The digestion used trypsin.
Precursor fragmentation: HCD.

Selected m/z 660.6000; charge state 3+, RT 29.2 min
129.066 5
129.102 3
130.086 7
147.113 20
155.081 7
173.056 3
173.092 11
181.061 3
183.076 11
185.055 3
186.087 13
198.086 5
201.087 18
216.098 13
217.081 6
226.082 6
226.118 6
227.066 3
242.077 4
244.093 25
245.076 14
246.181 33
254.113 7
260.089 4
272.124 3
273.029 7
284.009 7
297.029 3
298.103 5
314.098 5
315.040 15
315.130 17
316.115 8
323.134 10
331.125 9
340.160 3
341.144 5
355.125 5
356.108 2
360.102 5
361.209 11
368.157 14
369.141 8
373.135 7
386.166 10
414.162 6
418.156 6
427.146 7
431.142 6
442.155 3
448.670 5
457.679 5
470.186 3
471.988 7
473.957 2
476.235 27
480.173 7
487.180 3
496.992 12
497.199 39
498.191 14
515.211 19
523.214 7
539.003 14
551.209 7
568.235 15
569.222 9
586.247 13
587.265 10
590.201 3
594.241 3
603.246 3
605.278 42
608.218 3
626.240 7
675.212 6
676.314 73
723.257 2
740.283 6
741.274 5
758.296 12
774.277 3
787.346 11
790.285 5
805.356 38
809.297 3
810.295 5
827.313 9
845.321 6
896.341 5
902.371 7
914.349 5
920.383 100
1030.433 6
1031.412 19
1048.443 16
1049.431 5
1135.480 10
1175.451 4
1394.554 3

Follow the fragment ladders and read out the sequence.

For the precursor at m/z 660.6000 in charge state 3+, the neutral mass is 1978.778 Da.

The y series is read from the C-terminus and starts from water plus a proton (19.018):
y1 147.113: +128.095 = K
y2 246.181: +99.068 = V
y3 361.209: +115.028 = D
y4 476.235: +115.026 = D
y5 605.278: +129.043 = E
y6 676.314: +71.036 = A
y7 805.356: +129.042 = E
y8 920.383: +115.027 = D
y9 1048.443: +128.060 = Q
y10 1135.480: +87.037 = S
y? 1394.554: +259.074 = residues left unassigned
Step from the last y ion to MH+: 585.23 = residues left unassigned

b ladder, read from the N-terminal end, beginning with a proton (1.007):
b2 201.087: +200.080 = possibly A + E
b3 272.124: +71.037 = A
b4 386.166: +114.042 = N
b5 515.211: +129.045 = E
b6 586.247: +71.036 = A
b8 758.296: +172.049 = possibly D + G
b9 845.321: +87.025 = S
b? 1175.451: +330.130 = residues left unassigned

Reading, N- to C-terminus: <200.080>ANEA<172.049>SSQDEAEDDVK (unresolved stretches are given as masses).

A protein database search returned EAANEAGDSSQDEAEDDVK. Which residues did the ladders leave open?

Gap 200.080 -> EA (200.080)
Gap 172.049 -> GD (172.048)
The whole peptide comes to 1978.788 Da, against 1978.778 measured.

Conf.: probable
Fragment matches: internal AG at 129.066, y1-H2O at 129.102, y1-NH3 at 130.086, y1 at 147.113, internal GD at 173.056, a2 at 173.092, b2-H2O at 183.076, internal AN at 186.087, internal SQ-H2O at 198.086, b2 at 201.087, internal SQ at 216.098, internal DE-CO at 217.081, internal NE-H2O at 226.082, internal DE-H2O at 227.066, internal GDS-H2O at 242.077, internal NE at 244.093, internal DE at 245.076, y2 at 246.181, b3-H2O at 254.113, internal GDS at 260.089, b3 at 272.124, internal DEA-H2O at 298.103, internal ANE at 315.130, internal DEA at 316.115, internal SQD at 331.125, internal QDE-H2O at 355.125, internal EDD at 360.102, y3 at 361.209, b4-H2O at 368.157, b4-NH3 at 369.141, internal QDE at 373.135, b4 at 386.166, internal DSSQ at 418.156, internal AEDD at 431.142, y4 at 476.235, b5-H2O at 497.199, b5 at 515.211, y10^2 at 568.235, b6-NH3 at 569.222, b6 at 586.247, y5-H2O at 587.265, y11-NH3^2 at 603.246, y5 at 605.278, b7-NH3 at 626.240, y6 at 676.314, b8-H2O at 740.283, b8-NH3 at 741.274, b8 at 758.296, y7-H2O at 787.346, y7 at 805.356, b9-H2O at 827.313, b9 at 845.321, y8-H2O at 902.371, b10-H2O at 914.349, y8 at 920.383, y9-H2O at 1030.433, y9-NH3 at 1031.412, y9 at 1048.443, y10 at 1135.480, b12 at 1175.451, y13 at 1394.554